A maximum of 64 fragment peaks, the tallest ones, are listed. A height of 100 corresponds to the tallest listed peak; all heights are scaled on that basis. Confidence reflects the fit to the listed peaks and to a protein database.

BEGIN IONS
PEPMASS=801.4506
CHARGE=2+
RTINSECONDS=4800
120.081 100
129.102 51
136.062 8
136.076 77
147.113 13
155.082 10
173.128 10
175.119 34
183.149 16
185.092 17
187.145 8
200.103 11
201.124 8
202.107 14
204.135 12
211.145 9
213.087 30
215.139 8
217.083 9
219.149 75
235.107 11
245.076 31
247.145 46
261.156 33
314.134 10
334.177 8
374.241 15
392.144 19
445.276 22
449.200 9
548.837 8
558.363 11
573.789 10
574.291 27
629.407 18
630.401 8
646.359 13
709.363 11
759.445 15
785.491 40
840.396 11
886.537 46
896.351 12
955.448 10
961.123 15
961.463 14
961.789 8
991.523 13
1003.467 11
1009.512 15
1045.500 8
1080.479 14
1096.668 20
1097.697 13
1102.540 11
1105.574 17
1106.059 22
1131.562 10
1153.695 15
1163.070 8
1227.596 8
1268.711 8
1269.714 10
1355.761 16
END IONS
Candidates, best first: {"VFSN(deam)GPITGVAIALGGK": "99%"}
Modified residues: deamidation on N4; Molecular formula: C73H120N18O22; Theoretical neutral mass: 1600.8825 Da; Matched intensity: 52%; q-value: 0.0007; From protein: Flavine reductase (Esi_0035_0117, D7FYW5); Residues: 113-129; Species: Ectocarpus siliculosus
Ions assigned: y1 147.113 | y2 204.135 | y3 261.156 | y4 374.241 | y5 445.276 | y6 558.363 | y7 629.407 | y9 785.491 | y10 886.537 | y12 1096.668 | y12^2+ 548.837 | y13 1153.695 | y14 1268.711 | y15 1355.761 | b2 247.145 | b3 334.177 | b4 449.200 | y1-H2O 129.102 | a2 219.149 | GP internal 155.082 | PI-CO internal 183.149 | IT-CO internal 187.145 | PI internal 211.145 | IT internal 215.139 | FS internal 235.107 | F immonium 120.081 | y14 isotope 1269.714

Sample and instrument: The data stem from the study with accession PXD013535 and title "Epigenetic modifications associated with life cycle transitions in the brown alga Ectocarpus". The analysed material came from Ectocarpus siliculosus. Digestion was done with trypsin. Instrument and fragmentation method: Q Exactive HF-X, HCD.